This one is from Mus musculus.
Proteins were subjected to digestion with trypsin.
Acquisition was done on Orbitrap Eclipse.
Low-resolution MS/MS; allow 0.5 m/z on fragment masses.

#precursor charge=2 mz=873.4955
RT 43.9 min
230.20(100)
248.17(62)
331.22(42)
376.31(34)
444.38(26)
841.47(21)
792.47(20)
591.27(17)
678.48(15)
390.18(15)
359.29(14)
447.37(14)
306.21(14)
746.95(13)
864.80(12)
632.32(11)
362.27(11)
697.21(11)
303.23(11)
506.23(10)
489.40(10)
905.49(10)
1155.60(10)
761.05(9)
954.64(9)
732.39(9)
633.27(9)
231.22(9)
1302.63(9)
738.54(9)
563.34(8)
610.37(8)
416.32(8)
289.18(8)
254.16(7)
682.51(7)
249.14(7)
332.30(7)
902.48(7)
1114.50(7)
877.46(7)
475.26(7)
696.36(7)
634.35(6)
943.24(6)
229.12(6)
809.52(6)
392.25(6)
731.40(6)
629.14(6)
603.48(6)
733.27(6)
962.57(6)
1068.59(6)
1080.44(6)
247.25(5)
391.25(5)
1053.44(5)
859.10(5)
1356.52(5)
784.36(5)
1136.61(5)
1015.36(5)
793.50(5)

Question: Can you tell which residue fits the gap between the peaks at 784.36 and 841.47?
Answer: Gap: 57.11 | Match: glycine (G) | Residue mass: 57.02

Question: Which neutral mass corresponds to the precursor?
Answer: 1744.976 Da, calculated as (m/z − 1.00728) × 2.

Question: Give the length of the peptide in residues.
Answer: Residues: 12.

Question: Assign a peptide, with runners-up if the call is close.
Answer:
1) (tmt)-TLFSNLGSSYAK(tmt) - confident

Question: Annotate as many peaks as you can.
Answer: {"b1": 331.22, "y1": 376.31, "b2": 444.38, "y6": 841.47, "b5": 792.47, "b3": 591.27, "b4": 678.48, "y1-NH3": 359.29, "y2": 447.37, "parent-H2O++": 864.80, "a1": 303.23, "b6": 905.49, "y9": 1155.60, "y7": 954.64, "y10": 1302.63, "a3": 563.34, "y3": 610.37, "a2": 416.32, "a6": 877.46, "b7": 962.57, "y8": 1068.59, "y5": 784.36, "b9": 1136.61, "b5 M+1": 793.50}